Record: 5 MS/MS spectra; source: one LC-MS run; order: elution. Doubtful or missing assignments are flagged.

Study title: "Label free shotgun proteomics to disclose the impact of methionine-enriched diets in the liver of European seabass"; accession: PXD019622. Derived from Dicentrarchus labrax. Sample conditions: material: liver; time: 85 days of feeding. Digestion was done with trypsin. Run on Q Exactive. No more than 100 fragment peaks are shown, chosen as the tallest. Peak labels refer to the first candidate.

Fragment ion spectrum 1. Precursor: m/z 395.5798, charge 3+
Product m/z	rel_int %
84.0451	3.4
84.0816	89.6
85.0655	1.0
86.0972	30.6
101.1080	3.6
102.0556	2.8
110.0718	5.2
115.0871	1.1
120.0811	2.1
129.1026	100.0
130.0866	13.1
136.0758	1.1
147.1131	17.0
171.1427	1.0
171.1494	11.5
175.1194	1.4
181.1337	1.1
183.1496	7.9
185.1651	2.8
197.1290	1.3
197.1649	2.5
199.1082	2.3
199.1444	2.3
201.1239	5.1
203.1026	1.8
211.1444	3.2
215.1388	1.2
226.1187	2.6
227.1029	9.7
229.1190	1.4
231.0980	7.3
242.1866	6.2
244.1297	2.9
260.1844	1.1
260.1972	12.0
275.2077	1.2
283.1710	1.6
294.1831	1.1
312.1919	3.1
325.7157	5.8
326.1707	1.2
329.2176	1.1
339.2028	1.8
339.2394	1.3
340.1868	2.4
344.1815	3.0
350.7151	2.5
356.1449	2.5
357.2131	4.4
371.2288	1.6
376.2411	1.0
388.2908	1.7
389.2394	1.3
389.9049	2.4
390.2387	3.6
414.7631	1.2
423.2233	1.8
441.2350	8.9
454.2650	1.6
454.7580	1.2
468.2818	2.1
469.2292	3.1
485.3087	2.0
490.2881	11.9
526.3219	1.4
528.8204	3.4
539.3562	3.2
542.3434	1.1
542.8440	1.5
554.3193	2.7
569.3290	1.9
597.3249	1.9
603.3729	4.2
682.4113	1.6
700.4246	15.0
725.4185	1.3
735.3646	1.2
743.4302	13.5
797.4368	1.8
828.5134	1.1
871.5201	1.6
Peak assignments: 147.1131 y(1) +K, 260.1972 y(2) +I, 389.2394 y(3) +E, 490.2881 y(4) +T, 603.3729 y(5) +I, 700.4246 y(6) +P, 350.7151 y(6) 2+, 828.5134 y(7) +K, 414.7631 y(7) 2+, 528.8204 y(9) 2+ +DI, 244.1297 b(2) +KD, 357.2131 b(3) +I, 485.3087 b(4) +K, 129.1026 y(1)-H2O, 130.0866 y(1)-NH3, 242.1866 y(2)-H2O, 371.2288 y(3)-H2O, 682.4113 y(6)-H2O, 226.1187 b(2)-H2O, 227.1029 b(2)-NH3, 339.2028 b(3)-H2O, 340.1868 b(3)-NH3, 468.2818 b(4)-NH3, 283.1710 b(5)-NH3 2+, 390.2387 b(7)-NH3 2+, 454.2650 b(8)-H2O 2+, 454.7580 b(8)-NH3 2+, 101.1080 a(1), 329.2176 a(3), 389.9049 prec-NH3 3+, 294.1831 PIT-H2O internal, 312.1919 PIT internal, 326.1707 ITE-H2O internal, 339.2394 IKP internal, 344.1815 ITE internal, 441.2350 PITE internal, 554.3193 PITEI internal, 84.0451 immonium E-H2O, 84.0816 immonium K-NH3, 86.0972 immonium L/I, 102.0556 immonium E
Best hit: KDIKPITEIK
Reliability: 0.99
Molecular formula: C54H97N13O16
Precursor error: -0.0 ppm
Precursor neutral mass: 1183.718 Da
Peptide ends: one end was not made by the enzyme

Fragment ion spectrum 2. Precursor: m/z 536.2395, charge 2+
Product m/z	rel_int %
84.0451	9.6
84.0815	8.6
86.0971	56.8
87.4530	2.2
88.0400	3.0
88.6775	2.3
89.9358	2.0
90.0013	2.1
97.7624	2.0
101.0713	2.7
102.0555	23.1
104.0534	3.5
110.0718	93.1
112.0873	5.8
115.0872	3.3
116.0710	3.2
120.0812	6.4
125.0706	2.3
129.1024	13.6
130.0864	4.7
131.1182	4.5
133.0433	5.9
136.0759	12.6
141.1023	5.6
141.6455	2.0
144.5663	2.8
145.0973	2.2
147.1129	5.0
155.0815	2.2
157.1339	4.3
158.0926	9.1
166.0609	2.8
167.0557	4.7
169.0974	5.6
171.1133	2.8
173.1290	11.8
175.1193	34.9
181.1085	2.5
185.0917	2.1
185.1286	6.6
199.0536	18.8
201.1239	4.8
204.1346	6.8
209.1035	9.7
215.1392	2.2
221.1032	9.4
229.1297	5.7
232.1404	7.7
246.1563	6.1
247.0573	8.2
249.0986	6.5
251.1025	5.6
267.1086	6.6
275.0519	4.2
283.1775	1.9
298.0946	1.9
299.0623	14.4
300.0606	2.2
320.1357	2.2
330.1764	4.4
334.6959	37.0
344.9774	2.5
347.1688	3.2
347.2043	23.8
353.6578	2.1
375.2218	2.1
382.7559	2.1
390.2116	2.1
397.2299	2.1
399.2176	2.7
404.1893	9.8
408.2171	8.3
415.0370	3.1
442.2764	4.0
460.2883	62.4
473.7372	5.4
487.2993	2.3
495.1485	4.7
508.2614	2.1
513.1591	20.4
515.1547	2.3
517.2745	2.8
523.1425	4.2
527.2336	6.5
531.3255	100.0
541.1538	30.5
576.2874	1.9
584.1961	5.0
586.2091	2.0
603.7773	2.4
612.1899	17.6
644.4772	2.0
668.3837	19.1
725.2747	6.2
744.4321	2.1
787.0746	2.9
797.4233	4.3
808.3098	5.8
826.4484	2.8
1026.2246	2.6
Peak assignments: 175.1193 y(1) +R, 246.1563 y(2) +A, 347.2043 y(3) +T, 460.2883 y(4) +L, 531.3255 y(5) +A, 668.3837 y(6) +H, 334.6959 y(6) 2+, 797.4233 y(7) +E, 399.2176 y(7) 2+, 275.0519 b(2) +C[+39.9949]M, 541.1538 b(4) +EH, 612.1899 b(5) +A, 725.2747 b(6) +L, 158.0926 y(1)-NH3, 229.1297 y(2)-NH3, 330.1764 y(3)-NH3, 442.2764 y(4)-H2O, 390.2116 y(7)-H2O 2+, 523.1425 b(4)-H2O, 808.3098 b(7)-H2O, 247.0573 a(2), 513.1591 a(4), 584.1961 a(5), 527.2336 prec-H2O 2+, 157.1339 AL-CO internal, 181.1085 HA-CO internal, 185.1286 AL internal, 209.1035 HA internal, 215.1392 LT internal, 249.0986 EH-H2O internal, 267.1086 EH internal, 84.0451 immonium E-H2O, 86.0971 immonium L/I, 102.0555 immonium E, 104.0534 immonium M, 110.0718 immonium H, 112.0873 immonium R-NH3
Best hit: C[+39.9949]MEHALTAR
Reliability: 0.75
Alternative assignments: another sequence or form, probability 0.25
Precursor neutral mass: 1070.464 Da

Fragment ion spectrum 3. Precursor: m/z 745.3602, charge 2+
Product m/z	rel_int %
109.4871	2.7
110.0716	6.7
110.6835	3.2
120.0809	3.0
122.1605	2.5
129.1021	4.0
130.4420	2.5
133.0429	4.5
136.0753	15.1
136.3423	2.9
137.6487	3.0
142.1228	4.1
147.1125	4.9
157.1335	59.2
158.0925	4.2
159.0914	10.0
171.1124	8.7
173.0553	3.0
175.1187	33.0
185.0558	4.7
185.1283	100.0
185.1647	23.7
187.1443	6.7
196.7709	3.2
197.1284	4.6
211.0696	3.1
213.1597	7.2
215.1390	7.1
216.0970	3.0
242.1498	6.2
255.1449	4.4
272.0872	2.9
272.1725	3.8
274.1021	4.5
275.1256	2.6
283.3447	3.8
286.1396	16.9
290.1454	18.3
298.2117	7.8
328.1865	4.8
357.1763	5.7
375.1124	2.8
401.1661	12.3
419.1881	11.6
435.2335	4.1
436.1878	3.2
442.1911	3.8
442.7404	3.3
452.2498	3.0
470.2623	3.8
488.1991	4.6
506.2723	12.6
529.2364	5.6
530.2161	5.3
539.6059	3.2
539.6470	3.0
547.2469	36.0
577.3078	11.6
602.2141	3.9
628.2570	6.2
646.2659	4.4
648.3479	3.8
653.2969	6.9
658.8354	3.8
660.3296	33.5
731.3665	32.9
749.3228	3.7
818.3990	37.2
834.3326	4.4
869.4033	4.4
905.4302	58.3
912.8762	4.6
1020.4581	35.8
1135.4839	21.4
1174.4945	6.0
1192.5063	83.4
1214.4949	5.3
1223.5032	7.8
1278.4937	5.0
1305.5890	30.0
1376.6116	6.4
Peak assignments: 175.1187 y(1) +R, 290.1454 y(2) +D, 419.1881 y(3) +E, 547.2469 y(4) +Q, 660.3296 y(5) +I, 731.3665 y(6) +A, 818.3990 y(7) +S, 905.4302 y(8) +S, 1020.4581 y(9) +D, 1135.4839 y(10) +D, 1192.5063 y(11) +G, 1305.5890 y(12) +L, 653.2969 y(12) 2+, 185.1283 b(2) +IA, 298.2117 b(3) +L, 470.2623 b(5) +GD, 158.0925 y(1)-NH3, 529.2364 y(4)-H2O, 530.2161 y(4)-NH3, 1174.4945 y(11)-H2O, 452.2498 b(5)-H2O, 157.1335 a(2), 171.1124 LG internal, 173.0553 GD internal, 242.1498 IQ internal, 286.1396 LGD internal, 357.1763 ALGD internal, 375.1124 GDDS internal, 401.1661 LGDD internal
Best hit: IALGDDSSAIQEDR
Reliability: 0.75
Alternative assignments: another sequence or form, probability 0.25
Precursor neutral mass: 1488.706 Da

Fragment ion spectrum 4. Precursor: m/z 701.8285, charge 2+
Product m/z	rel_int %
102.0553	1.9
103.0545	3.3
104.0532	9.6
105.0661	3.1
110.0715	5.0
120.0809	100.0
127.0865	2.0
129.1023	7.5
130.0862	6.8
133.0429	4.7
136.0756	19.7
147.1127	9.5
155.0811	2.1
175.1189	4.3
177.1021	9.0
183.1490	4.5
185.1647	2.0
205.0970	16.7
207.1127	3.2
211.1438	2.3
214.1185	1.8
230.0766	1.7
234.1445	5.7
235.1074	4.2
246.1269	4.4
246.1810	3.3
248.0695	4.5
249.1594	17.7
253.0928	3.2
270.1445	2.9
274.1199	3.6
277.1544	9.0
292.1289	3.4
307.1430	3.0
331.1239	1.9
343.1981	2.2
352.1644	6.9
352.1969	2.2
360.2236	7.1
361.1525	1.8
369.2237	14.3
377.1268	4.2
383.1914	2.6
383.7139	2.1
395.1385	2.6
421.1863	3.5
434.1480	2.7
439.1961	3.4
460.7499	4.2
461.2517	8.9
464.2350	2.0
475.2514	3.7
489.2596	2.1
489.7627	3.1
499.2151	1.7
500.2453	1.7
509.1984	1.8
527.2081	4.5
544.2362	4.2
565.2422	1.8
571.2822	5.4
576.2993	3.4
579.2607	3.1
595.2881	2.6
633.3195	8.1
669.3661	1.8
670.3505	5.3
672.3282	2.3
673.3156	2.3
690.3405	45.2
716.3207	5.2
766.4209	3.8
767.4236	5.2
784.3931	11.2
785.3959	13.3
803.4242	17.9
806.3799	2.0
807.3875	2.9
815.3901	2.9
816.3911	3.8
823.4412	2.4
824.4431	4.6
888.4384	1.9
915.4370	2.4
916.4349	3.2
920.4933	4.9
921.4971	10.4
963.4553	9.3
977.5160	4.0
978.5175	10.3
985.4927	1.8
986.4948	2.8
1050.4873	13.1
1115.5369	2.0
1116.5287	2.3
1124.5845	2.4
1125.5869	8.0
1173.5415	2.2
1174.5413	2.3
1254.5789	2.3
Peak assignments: 147.1127 y(1) +K, 246.1810 y(2) +V, 360.2236 y(3) +N, 475.2514 y(4) +D, 576.2993 y(5) +T, 633.3195 y(6) +G, 690.3405 y(7) +G, 803.4242 y(8) +L, 963.4553 y(9) +C[+57.0215], 1050.4873 y(10) +S, 1254.5789 y(12) +GF, 205.0970 b(2) +FG, 352.1644 b(3) +F, 439.1961 b(4) +S, 129.1023 y(1)-H2O, 130.0862 y(1)-NH3, 343.1981 y(3)-NH3, 672.3282 y(7)-H2O, 673.3156 y(7)-NH3, 421.1863 b(4)-H2O, 177.1021 a(2), 207.1127 FS-CO internal, 214.1185 NV internal, 230.0766 DN internal, 235.1074 FS internal, 246.1269 C[+57.0215]L-CO internal, 248.0695 SC[+57.0215] internal, 274.1199 C[+57.0215]L internal, 292.1289 GFS internal, 331.1239 TDN internal, 361.1525 SC[+57.0215]L internal, 377.1268 FSC[+57.0215]-H2O internal, 395.1385 FSC[+57.0215] internal, 120.0809 immonium F, 133.0429 immonium C(cam)
Best hit: FGFSC[+57.0215]LGGTDNVK picked at isotope +1
Reliability: 0.99
Molecular formula: C61H92N16O20S
Precursor neutral mass: 1401.642 Da (M+1 peak)

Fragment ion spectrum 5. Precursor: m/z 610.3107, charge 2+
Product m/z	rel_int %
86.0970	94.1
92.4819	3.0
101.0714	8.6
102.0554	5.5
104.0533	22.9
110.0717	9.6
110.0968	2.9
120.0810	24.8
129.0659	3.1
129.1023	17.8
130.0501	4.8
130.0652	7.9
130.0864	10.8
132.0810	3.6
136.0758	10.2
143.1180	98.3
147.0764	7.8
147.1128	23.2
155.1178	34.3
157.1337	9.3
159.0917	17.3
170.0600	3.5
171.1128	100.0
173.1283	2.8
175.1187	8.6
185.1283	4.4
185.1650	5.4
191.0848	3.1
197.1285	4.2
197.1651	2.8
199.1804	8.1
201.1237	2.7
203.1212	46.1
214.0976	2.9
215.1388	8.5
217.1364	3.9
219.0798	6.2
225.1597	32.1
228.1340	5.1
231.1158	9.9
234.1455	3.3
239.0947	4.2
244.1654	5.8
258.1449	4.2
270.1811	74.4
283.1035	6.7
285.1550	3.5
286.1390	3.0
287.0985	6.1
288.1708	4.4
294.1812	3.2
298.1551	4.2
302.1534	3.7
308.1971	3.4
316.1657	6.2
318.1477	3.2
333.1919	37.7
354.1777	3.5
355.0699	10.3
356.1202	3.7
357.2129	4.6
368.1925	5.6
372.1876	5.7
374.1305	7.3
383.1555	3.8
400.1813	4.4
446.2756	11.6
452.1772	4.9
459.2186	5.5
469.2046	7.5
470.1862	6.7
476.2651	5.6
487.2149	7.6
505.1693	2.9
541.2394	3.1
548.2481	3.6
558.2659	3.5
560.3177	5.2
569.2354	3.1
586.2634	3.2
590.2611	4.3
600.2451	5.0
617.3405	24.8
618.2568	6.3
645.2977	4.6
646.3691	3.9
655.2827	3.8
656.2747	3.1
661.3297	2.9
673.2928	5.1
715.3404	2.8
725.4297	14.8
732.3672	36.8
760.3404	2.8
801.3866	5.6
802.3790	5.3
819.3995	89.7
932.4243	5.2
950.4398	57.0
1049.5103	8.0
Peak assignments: 147.1128 y(1) +K, 333.1919 y(2) +W, 446.2756 y(3) +L, 560.3177 y(4) +N, 617.3405 y(5) +G, 732.3672 y(6) +N[+0.9840], 819.3995 y(7) +S, 950.4398 y(8) +M, 1049.5103 y(9) +V, 171.1128 b(2) +GL, 270.1811 b(3) +V, 129.1023 y(1)-H2O, 130.0864 y(1)-NH3, 316.1657 y(2)-NH3, 715.3404 y(6)-NH3, 801.3866 y(7)-H2O, 802.3790 y(7)-NH3, 932.4243 y(8)-H2O, 143.1180 a(2), 191.0848 MS-CO internal, 203.1212 VM-CO internal, 219.0798 MS internal, 228.1340 NL internal, 231.1158 VM internal, 285.1550 GNL internal, 287.0985 N[+0.9840]GN internal, 318.1477 VMS internal, 374.1305 SN[+0.9840]GN internal, 400.1813 N[+0.9840]GNL internal, 86.0970 immonium L/I, 104.0533 immonium M, 159.0917 immonium W
Best hit: GLVMSN[+0.9840]GNLWK
Reliability: 0.99
Molecular formula: C54H86N14O16S
Precursor error: +0.1 ppm
Precursor neutral mass: 1218.607 Da